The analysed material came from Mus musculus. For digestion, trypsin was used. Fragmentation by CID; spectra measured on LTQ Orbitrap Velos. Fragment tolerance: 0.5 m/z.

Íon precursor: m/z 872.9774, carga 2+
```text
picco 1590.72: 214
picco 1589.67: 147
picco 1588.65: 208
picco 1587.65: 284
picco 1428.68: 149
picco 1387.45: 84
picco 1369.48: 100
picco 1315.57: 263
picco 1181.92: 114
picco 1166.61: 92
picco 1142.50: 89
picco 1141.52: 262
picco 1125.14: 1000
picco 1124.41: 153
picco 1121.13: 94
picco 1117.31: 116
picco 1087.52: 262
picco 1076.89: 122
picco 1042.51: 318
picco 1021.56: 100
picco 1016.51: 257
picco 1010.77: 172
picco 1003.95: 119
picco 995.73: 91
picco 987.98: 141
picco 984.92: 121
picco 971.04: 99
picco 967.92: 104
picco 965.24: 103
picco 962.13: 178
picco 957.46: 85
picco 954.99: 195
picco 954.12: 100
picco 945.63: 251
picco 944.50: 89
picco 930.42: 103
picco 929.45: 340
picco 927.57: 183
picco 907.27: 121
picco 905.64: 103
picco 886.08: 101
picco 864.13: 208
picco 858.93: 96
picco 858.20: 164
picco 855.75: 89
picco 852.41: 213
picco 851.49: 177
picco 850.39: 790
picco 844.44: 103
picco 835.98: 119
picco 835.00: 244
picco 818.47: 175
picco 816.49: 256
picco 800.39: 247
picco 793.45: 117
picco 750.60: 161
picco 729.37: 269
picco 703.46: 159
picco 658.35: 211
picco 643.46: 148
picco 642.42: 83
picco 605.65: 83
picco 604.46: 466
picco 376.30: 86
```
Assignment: (tmt)-SLC(nem)AAELVC(nem)K(tmt)
Estimated confidence: 99%
Formula: C71[13C]8H131N15[15N]2O22S2 | Calculated monoisotopic mass: 1743.9305 Da | Mass error: +5.6 ppm | Explained intensity: 36% | Bond coverage: 9 of 9 | Observed mass: 1743.940 Da
Ions assigned:
- 376.30: y1
- 604.46: y2
- 605.65: y2+i
- 658.35: b3
- 703.46: y3
- 729.37: b4
- 800.39: b5
- 816.49: y4
- 864.13: p-H2O²⁺
- 929.45: b6
- 930.42: b6+i
- 945.63: y5
- 1016.51: y6
- 1042.51: b7
- 1087.52: y7
- 1141.52: b8
- 1142.50: b8+i
- 1315.57: y8
- 1428.68: y9